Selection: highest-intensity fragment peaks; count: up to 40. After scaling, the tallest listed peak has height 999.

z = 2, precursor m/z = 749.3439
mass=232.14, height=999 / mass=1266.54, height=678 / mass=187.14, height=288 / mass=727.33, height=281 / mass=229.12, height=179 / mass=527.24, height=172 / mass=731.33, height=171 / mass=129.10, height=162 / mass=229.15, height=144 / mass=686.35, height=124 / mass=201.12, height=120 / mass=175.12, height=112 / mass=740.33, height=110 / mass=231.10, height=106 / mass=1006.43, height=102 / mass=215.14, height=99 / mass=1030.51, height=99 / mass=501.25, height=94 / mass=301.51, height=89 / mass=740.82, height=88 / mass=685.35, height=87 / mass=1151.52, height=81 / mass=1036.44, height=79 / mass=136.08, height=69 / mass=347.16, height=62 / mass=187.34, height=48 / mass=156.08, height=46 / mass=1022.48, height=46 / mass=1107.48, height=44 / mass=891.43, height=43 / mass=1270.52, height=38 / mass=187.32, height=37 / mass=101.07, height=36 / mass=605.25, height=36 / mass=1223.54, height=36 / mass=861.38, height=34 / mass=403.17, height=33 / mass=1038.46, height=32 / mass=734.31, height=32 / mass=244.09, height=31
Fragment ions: 175.12 (y1) | 232.14 (y2) | 347.16 (y3) | 605.25 (y5) | 734.31 (y6) | 527.24 (y8(2+)) | 215.14 (b2) | 1022.48 (b8) | 1151.52 (b9) | 1266.54 (b10) | 1036.44 (y8-NH3) | 187.14 (a2) | 740.33 (precursor-H2O(2+)) | 740.82 (precursor-NH3(2+)) | 231.10 (internal-TE) | 136.08 (imm(Y))
Best hit: TITEYREEEDGR
Probability: 99%
Matched intensity: 59% | Bond coverage: 8 of 11 | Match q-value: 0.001 | Source protein: Eukaryotic translation initiation factor 3 subunit G (EIF3G, A0A8V0XH34) | Organism: Gallus gallus

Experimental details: Digested with trypsin. Spectra were recorded on Q Exactive using HCD fragmentation.